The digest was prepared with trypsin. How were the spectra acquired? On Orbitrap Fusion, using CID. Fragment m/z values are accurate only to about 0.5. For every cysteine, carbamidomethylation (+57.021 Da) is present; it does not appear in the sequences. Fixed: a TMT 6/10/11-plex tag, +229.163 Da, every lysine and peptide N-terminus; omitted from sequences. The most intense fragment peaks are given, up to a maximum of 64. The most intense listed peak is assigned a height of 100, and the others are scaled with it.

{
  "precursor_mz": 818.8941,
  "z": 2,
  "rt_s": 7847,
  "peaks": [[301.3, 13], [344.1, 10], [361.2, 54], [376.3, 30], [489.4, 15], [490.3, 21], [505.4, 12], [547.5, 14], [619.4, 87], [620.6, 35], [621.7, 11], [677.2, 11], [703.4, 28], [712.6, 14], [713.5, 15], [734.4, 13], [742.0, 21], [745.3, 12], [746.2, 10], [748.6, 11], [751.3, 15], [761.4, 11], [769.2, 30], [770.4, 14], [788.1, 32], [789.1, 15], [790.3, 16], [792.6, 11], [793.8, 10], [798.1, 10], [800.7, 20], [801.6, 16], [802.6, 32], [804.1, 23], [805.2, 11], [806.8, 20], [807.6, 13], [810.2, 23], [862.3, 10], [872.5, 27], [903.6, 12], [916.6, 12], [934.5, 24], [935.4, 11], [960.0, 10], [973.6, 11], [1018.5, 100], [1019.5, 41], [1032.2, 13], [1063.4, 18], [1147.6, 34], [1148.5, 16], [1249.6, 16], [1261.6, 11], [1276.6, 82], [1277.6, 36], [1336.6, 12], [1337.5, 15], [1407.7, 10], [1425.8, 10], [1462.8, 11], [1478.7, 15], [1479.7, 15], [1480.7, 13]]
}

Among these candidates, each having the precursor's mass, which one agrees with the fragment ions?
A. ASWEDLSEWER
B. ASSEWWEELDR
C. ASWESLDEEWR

Answer: C
The b and y ion matches total 11 for A, 5 for B and 16 for C.

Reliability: 99%
Marked peaks: 1018.5 = b7, 619.4 = y4, 1276.6 = b9, 361.2 = y2, 1019.5 = b7 13C, 1277.6 = b9 13C, 1147.6 = b8, 703.4 = b4, 934.5 = y7, 490.3 = y3, 1063.4 = y8, 1249.6 = y9, 790.3 = b5, 1148.5 = b8 13C, 301.3 = b1, 734.4 = y5, 1336.6 = y10, 903.6 = b6, 1462.8 = b10, 935.4 = y7 13C